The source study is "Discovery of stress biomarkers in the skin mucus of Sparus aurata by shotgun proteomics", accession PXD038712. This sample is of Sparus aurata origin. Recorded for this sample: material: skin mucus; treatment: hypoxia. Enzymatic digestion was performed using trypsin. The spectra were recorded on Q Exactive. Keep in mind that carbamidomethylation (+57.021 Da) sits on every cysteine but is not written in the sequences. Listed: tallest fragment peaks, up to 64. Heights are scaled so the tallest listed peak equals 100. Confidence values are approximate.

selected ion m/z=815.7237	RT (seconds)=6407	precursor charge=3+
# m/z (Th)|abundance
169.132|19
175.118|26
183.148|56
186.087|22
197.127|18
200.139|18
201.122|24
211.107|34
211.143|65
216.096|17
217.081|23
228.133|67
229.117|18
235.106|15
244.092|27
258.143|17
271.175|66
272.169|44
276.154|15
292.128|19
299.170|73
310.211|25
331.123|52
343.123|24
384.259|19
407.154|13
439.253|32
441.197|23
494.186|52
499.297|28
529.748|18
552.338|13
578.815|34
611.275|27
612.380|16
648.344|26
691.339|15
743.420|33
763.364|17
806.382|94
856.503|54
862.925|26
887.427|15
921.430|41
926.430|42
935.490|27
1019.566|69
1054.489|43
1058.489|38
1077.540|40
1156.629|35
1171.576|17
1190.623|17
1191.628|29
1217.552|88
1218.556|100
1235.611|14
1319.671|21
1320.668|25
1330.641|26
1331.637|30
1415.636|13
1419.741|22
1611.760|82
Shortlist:
* VQSDQYIPVEDIHGEMSQLEK (confidence 0.90)
Modifications: none; Elemental formula: C105H165N27O38S; Monoisotopic mass: 2444.1530 Da; Mass error: -1.5 ppm; Share of listed intensity explained: 32%; Backbone bonds with an ion: 8 of 20; Protein: MICAL-like 1a (micall1a, A0A671XRK6); Residues: 733-753; Taxon: Sparus aurata; Neutral mass: 2444.149 Da
Peak annotations: [(806.382, "y(14)++"), (1611.760, "y(14)+"), (228.133, "b(2)+"), (331.123, "internal-QSD"), (494.186, "internal-SDQY"), (921.430, "y(8)+"), (1058.489, "y(9)+"), (211.107, "b(2)-NH3+"), (439.253, "internal-IPVE"), (862.925, "y(15)++"), (310.211, "internal-IPV"), (441.197, "internal-PVED"), (200.139, "a(2)+"), (529.748, "y(9)++"), (1171.576, "y(10)+"), (258.143, "y(2)-H2O+"), (691.339, "internal-PVEDIH"), (276.154, "y(2)+"), (407.154, "internal-DQY"), (1415.636, "y(12)+")]